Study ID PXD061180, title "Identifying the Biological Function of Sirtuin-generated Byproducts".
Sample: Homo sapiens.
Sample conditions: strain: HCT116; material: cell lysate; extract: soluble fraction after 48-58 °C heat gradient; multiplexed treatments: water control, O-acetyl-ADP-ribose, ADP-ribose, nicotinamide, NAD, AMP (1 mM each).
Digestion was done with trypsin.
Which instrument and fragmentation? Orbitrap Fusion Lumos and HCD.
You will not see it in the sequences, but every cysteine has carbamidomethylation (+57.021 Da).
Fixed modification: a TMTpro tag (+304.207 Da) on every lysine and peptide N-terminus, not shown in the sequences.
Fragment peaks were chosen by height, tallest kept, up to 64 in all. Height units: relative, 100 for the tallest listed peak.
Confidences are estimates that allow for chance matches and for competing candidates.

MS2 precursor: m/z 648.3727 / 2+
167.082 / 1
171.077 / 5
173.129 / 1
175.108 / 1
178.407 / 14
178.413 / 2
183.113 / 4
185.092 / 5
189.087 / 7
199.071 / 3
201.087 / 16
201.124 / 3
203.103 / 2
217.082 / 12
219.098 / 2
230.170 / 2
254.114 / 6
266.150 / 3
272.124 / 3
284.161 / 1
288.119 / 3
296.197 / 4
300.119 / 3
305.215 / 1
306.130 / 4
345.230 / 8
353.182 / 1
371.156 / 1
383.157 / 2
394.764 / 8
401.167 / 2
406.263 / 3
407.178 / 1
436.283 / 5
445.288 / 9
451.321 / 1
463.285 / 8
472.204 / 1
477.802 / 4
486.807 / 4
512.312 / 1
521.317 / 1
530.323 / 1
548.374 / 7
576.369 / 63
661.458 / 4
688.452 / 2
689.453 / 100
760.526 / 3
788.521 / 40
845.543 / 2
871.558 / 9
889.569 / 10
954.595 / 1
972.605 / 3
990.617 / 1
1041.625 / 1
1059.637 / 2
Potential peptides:
- TGIIVTTSEA, probability 99%
Mods: only the fixed ones
Elemental formula: C50[13C]7H99N11[15N]2O20
Calculated mass: 1294.7305 Da
Error: +0.3 ppm
Intensity explained: 78%
Bonds covered: 8 of 9
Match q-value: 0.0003
Protein match: Isochorismatase domain-containing protein 1 (ISOC1, Q96CN7)
Termini: one end was not made by the enzyme
Assigned peaks:
171.077	int TS-H2O
173.129	int VT-CO
175.108	int TT-CO
183.113	int VT-H2O
185.092	int TT-H2O
189.087	int TS
199.071	int SE-H2O
201.087	y2-H2O
201.124	int VT
203.103	int TT
217.082	int SE
219.098	y2
288.119	y3-H2O
305.215	tag ion
306.130	y3
406.263	b1
407.178	y4
463.285	b2
548.374	a3
576.369	b3
661.458	a4
689.453	b4
760.526	a5
788.521	b5
871.558	b6-H2O
889.569	b6
972.605	b7-H2O
990.617	b7
1059.637	b8-H2O